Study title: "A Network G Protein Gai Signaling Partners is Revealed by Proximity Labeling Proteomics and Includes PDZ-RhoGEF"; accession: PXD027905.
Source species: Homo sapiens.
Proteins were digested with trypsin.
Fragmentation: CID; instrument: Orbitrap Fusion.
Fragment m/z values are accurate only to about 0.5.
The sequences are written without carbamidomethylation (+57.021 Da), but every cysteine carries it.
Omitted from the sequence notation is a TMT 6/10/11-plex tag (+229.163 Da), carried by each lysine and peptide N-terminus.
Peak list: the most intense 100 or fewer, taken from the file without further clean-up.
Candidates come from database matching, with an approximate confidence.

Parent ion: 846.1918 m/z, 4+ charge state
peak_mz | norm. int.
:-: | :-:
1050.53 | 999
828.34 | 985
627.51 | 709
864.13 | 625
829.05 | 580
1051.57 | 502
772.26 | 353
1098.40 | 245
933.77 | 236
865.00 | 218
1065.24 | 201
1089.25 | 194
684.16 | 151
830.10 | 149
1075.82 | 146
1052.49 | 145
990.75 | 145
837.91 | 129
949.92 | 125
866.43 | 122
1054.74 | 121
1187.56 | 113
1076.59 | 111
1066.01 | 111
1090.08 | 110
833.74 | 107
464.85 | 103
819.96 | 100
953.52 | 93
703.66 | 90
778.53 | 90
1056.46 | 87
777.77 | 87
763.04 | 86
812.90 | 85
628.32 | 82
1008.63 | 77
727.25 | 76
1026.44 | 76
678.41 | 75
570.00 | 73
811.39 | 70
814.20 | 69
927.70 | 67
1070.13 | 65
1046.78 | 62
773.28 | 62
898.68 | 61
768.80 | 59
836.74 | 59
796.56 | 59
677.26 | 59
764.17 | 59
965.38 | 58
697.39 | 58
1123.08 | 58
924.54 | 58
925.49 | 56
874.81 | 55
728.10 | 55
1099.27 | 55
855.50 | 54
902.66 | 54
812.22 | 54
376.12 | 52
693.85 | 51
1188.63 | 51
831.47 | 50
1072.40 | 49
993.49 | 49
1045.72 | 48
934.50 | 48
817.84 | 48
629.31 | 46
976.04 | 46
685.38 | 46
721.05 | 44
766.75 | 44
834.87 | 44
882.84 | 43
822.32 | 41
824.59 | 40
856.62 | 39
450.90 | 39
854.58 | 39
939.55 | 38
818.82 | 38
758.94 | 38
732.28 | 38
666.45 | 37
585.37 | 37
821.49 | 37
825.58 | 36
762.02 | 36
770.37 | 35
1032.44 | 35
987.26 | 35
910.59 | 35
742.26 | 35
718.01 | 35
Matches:
  NINKPLDISSDPLNQSHPSGMLCVMR | confident, 99%
Modified residues: only the fixed ones; Theoretical neutral mass: 3380.7409 Da; Matched intensity: 48%; Backbone bonds with an ion: 12 of 25; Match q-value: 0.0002; Taxon: Homo sapiens; Measured neutral mass: 3380.738 Da; Order taken from the database: N1-K4, P5-D7, S9-D11, P12-L13, G20-M21, L22-R26
Matched peaks:
1050.53: y9
828.34: b11++
627.51: b7++
864.13: y15++
1051.57: y9 isotope
1098.40: b16++
933.77: b13++
1065.24: y19++
1089.25: b16-H2O++
684.16: b8++
990.75: b14++
866.43: y7
1054.74: b15++
1187.56: y10
464.85: b4++
953.52: y8
678.41: y5
1188.63: y10 isotope